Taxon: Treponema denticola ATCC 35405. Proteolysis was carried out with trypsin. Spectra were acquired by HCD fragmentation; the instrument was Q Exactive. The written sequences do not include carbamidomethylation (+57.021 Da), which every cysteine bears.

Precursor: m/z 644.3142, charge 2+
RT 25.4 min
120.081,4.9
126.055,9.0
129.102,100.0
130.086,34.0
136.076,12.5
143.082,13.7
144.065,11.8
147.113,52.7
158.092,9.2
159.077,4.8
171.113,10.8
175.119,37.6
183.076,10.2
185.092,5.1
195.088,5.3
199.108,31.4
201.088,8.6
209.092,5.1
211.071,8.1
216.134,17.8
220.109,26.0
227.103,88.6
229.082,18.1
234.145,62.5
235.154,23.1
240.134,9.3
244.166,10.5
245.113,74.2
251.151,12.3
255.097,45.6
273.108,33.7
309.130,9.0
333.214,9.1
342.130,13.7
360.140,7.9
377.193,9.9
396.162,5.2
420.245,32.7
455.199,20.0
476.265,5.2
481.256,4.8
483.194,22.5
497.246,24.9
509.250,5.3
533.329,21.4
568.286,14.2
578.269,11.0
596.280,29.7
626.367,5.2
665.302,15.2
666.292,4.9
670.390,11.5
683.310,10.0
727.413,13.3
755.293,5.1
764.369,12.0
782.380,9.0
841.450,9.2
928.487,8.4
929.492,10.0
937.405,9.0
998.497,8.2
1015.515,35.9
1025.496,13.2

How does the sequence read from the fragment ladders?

The precursor is at m/z 644.3142, its charge is 2+, and its neutral mass is 1286.614 Da.

y ions read from the C-terminal end; the starting point is water plus a proton (19.018):
y1 147.113: +128.095 = K
y2 234.145: +87.032 = S
y3 333.214: +99.069 = V
y4 420.245: +87.031 = S
y5 533.329: +113.084 = L/I
y6 670.390: +137.061 = H
y7 727.413: +57.023 = G
y8 841.450: +114.037 = N
y9 928.487: +87.037 = S
y10 1015.515: +87.028 = S
MH+ exceeds the last y ion by 272.11, corresponding to unidentified residues

b series from the N-terminal end, starting value H+ (1.007):
b1 144.065: +143.058 = T with the terminal +42.01
b2 273.108: +129.043 = E
b3 360.140: +87.032 = S
b 755.293: +395.153 = unidentified residues

The peptide in the match is [+42.0106]-TESSNGHLSVSK, at 1286.610 Da by calculation. The ladders do not distinguish L from I.

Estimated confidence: probable
What each peak is: y(1)-H2O = 129.102, a(2) = 245.113, y(2) = 234.145, y(1) = 147.113, b(2)-H2O = 255.097, y(10) = 1015.515, y(1)-NH3 = 130.086, b(2) = 273.108, y(4) = 420.245, y(5) = 533.329, y(2)-H2O = 216.134, b(3)-H2O = 342.130, y(7) = 727.413, internal HL = 251.151, b(1) = 144.065, y(6) = 670.390, y(8) = 841.450, y(3) = 333.214, b(9)-H2O = 937.405, internal NGH = 309.130, y(9) = 928.487, y(10)-NH3 = 998.497, b(3) = 360.140, internal GH = 195.088, internal SNGH = 396.162, b(7) = 755.293